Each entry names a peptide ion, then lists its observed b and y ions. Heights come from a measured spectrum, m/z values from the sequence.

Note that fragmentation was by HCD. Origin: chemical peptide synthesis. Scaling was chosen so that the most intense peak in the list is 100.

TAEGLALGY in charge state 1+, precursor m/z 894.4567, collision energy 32
[173.092, 65.72][b2] [182.081, 13.99][y1] [239.103, 42.75][y2] [302.135, 37.94][b3] [352.187, 26.49][y3] [359.156, 82.96][b4] [423.224, 14.37][y4] [472.240, 69.78][b5]
[536.308, 5.44][y5] [543.277, 100.00][b6] [593.329, 7.57][y6] [656.361, 18.05][b7] [713.383, 4.87][b8] [722.372, 2.39][y7]

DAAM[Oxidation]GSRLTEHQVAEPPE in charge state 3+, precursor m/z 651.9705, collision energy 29
[148.060, 12.26][y1] [187.071, 3.18][b2] [245.113, 62.40][y2] [258.108, 3.50][b3] [342.166, 86.04][y3] [405.144, 0.77][b4] [471.209, 0.78][y4] [593.269, 7.21][b11²⁺]
[625.307, 9.47][y11²⁺] [641.314, 0.77][y6] [657.299, 52.59][b12²⁺] [705.298, 0.86][b7] [706.833, 35.77][b13²⁺] [742.352, 38.62][b14²⁺] [775.384, 9.22][y14²⁺] [806.873, 100.00][b15²⁺]
[818.383, 1.71][b8] [855.399, 17.65][b16²⁺] [884.420, 1.01][y16²⁺] [919.430, 1.18][b9] [1048.473, 4.76][b10] [1185.532, 3.97][b11]

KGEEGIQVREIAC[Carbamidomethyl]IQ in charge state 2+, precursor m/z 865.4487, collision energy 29
[147.076, 62.40][y1] [186.124, 5.65][b2] [260.160, 34.20][y2] [315.166, 9.61][b3] [420.191, 13.37][y3] [444.209, 11.84][b4] [491.228, 5.68][y4] [499.275, 3.13][b9²⁺]
[501.230, 4.42][b5] [563.796, 8.42][b10²⁺] [614.314, 17.40][b6] [620.338, 10.94][b11²⁺] [655.857, 15.10][b12²⁺] [735.872, 100.00][b13²⁺] [742.373, 8.24][b7] [792.414, 87.70][b14²⁺]
[801.401, 10.65][y14²⁺] [841.441, 6.84][b8] [889.456, 16.67][y7] [988.524, 13.70][y8] [997.543, 5.25][b9] [1116.583, 24.01][y9] [1126.585, 5.24][b10] [1229.667, 5.67][y10]
[1239.669, 13.49][b11] [1286.688, 17.43][y11] [1310.706, 15.82][b12] [1415.731, 5.76][y12] [1544.774, 2.44][y13] [1601.795, 4.48][y14]

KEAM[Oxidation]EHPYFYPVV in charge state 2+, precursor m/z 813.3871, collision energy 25
[118.086, 1.14][y1] [217.155, 3.38][y2] [258.145, 1.37][b2] [314.207, 100.00][y3] [371.663, 0.70][b6²⁺] [477.271, 22.53][y4] [501.721, 4.95][b8²⁺] [575.255, 18.35][b9²⁺]
[605.260, 1.91][b5] [624.339, 1.50][y5] [656.787, 52.44][b10²⁺] [705.313, 45.14][b11²⁺] [742.319, 20.40][b6] [754.848, 74.37][b12²⁺] [839.372, 1.75][b7] [884.455, 9.36][y7]
[1002.435, 5.87][b8] [1021.514, 0.87][y8] [1149.503, 15.03][b9] [1312.567, 45.75][b10] [1368.629, 0.79][y11]

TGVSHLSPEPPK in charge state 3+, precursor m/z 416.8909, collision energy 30
[147.113, 5.32][y1] [159.076, 14.01][b2] [171.113, 0.60][y3²⁺] [241.622, 2.21][b5²⁺] [244.166, 26.17][y2] [258.145, 1.14][b3] [284.160, 9.74][y5²⁺] [298.164, 1.47][b6²⁺]
[327.676, 1.88][y6²⁺] [341.218, 100.00][y3] [341.680, 1.46][b7²⁺] [345.177, 0.40][b4] [390.206, 1.97][b8²⁺] [452.748, 16.75][y8²⁺] [454.727, 1.44][b9²⁺] [470.261, 1.69][y4]
[482.236, 6.93][b5] [496.264, 21.23][y9²⁺] [545.798, 10.86][y10²⁺] [567.314, 15.78][y5] [574.309, 40.36][y11²⁺] [595.320, 1.85][b6] [654.346, 26.46][y6] [682.352, 5.83][b7]
[767.430, 18.29][y7] [779.405, 1.78][b8] [904.489, 4.65][y8] [908.447, 2.72][b9] [991.521, 4.06][y9]

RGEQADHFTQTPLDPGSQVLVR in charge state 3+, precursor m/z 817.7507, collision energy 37
[175.119, 8.05][y1] [274.187, 1.88][y2] [343.172, 2.43][b3] [387.271, 2.47][y3] [397.681, 40.80][b7²⁺] [428.256, 4.00][y8²⁺] [471.215, 13.78][b8²⁺] [486.340, 2.06][y4]
[521.739, 13.77][b9²⁺] [542.268, 4.56][b5] [585.768, 6.90][b10²⁺] [590.838, 0.73][y11²⁺] [614.398, 1.69][y5] [636.292, 2.62][b11²⁺] [657.295, 50.15][b6] [701.430, 2.27][y6]
[758.452, 5.64][y7] [794.354, 20.69][b7] [798.874, 1.02][b14²⁺] [855.505, 100.00][y8] [941.422, 4.05][b8] [970.532, 6.70][y9] [1042.470, 1.88][b9] [1083.616, 2.56][y10]
[1170.529, 1.51][b10] [1180.668, 15.69][y11] [1271.576, 1.22][b11] [1281.716, 1.92][y12] [1409.775, 1.04][y13] [1510.822, 0.85][y14]